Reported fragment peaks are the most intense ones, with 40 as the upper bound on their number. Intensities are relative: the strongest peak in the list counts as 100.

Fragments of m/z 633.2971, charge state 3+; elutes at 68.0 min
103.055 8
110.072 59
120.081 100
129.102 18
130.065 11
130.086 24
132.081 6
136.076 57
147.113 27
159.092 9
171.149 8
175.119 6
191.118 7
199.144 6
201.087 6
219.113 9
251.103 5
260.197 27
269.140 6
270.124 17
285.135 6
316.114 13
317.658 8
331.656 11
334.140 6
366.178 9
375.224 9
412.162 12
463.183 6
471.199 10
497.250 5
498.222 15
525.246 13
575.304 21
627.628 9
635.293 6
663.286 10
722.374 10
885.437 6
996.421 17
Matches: {"QWDLHFADYFAEDLK": 0.90}
Monoisotopic mass: 1896.8683 Da | Matched intensity: 84% | Bonds covered: 6 of 14 | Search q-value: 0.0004 | Organism: Escherichia coli | Precursor neutral mass: 1896.869 Da
What each peak is: 110.072 immonium H, 120.081 immonium F, 129.102 y(1)-18, 130.086 y(1)-17, 136.076 immonium Y, 147.113 y(1), 159.092 immonium W, 191.118 int(FA-28), 201.087 int(AE), 219.113 int(FA), 260.197 y(2), 285.135 int(HF), 316.114 int(AED), 331.656 b(5)-18^2+, 334.140 int(FAD), 366.178 int(DLH), 375.224 y(3), 412.162 b(3)-18, 463.183 int(FAED), 471.199 int(HFAD), 498.222 b(8)-18^2+, 525.246 b(4)-18, 575.304 y(5), 663.286 b(5)-17, 722.374 y(6), 885.437 y(7), 996.421 b(8)-17

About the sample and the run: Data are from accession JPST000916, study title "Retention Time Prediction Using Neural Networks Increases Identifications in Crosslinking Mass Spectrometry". Origin (species): Escherichia coli. E. coli K-12 lysate SEC-fractionated, crosslinked with DSS, pooled, reduced/alkylated, LysC/trypsin digested, SCX and hSAX fractionated; nano-RP C18 50 cm LC, Q Exactive HF (or Fusion Lumos), top10 stepped-HCD, precursors z=3-6. Sample conditions: strain: K-12 BW25113; material: cell lysate (soluble high molecular weight proteome); treatment: crosslinked with disuccinimidyl suberate; extract: SEC fractions pooled, SCX and hSAX fractionation; fraction: SCX 18, hSAX 10. The enzyme used for digestion was trypsin.